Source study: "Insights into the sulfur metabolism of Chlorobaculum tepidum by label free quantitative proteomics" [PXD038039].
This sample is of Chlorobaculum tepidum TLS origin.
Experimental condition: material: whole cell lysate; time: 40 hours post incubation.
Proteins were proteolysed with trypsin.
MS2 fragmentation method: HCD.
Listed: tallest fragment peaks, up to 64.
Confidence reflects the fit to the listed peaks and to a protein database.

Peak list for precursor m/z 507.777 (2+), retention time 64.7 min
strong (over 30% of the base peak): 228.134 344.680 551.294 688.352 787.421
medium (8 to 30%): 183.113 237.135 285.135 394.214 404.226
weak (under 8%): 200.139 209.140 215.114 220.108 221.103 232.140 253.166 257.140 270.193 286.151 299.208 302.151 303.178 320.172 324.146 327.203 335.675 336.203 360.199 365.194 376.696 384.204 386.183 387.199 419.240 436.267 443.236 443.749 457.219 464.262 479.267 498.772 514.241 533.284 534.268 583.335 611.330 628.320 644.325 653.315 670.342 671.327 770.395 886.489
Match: GAVVHFTAGR, 0.99
Mods: none | Chemical formula: C45H71N15O12 | Backbone bonds with an ion: 8 of 9 | Source protein: N-acetylmuramoyl-L-alanine amidase (CT1225, Q8KD30) | Species: Chlorobaculum tepidum | Measured neutral mass: 1013.539 Da
Peak labels:
- 232.140: y2
- 303.178: y3
- 404.226: y4
- 551.294: y5
- 688.352: y6
- 344.680: y6++
- 787.421: y7
- 394.214: y7++
- 886.489: y8
- 443.749: y8++
- 479.267: y9++
- 228.134: b3
- 327.203: b4
- 464.262: b5
- 611.330: b6
- 215.114: y2-NH3
- 286.151: y3-NH3
- 387.199: y4-NH3
- 533.284: y5-H2O
- 534.268: y5-NH3
- 670.342: y6-H2O
- 671.327: y6-NH3
- 335.675: y6-H2O++
- 770.395: y7-NH3
- 200.139: a3
- 299.208: a4
- 436.267: a5
- 583.335: a6
- 498.772: precursor-H2O++
- 209.140: VH-CO internal
- 237.135: VH internal
- 257.140: HF-CO internal
- 285.135: HF internal
- 336.203: VVH internal
- 384.204: VHF internal
- 386.183: HFT internal
- 457.219: HFTA internal